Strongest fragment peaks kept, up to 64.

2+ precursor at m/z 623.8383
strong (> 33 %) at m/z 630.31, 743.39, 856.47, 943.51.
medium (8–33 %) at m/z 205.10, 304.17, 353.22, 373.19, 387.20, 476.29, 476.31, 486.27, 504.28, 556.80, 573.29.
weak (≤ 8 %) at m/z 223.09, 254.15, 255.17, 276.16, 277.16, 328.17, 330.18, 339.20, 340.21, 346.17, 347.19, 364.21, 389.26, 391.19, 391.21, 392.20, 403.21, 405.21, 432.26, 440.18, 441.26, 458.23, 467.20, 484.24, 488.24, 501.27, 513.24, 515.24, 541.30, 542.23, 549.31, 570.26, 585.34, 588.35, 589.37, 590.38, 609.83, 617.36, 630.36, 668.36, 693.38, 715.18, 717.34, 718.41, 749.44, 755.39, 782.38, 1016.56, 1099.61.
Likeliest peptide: FGVSIIGPEAEK (0.99)
Mods: none; Calculated mass: 1245.6605 Da; Error: +1.2 ppm; Matched intensity: 64%; Bond coverage: 9 of 11; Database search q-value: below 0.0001; Protein: Hydroxyacylglutathione hydrolase (gloB, Q57AW2)
Matched peaks: y2 at 276.16, y3 at 347.19, y5 at 573.29, y6 at 630.31, y7 at 743.39, y8 at 856.47, y9 at 943.51, y11 at 1099.61, b2 at 205.10, b3 at 304.17, b4 at 391.19, b5 at 504.28, b6 at 617.36, y4-18 at 458.23, y11-18(2+) at 541.30, b4-18 at 373.19, b5-18 at 486.27, a5 at 476.29

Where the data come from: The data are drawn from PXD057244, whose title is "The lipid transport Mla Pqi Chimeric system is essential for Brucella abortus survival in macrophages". organism=Brucella abortus. The sample: material: cell lysate; extract: Strep-tag affinity pull-down of MpcA (MagStrep XT beads). The enzyme used for digestion was trypsin. The spectra were recorded on timsTOF Pro.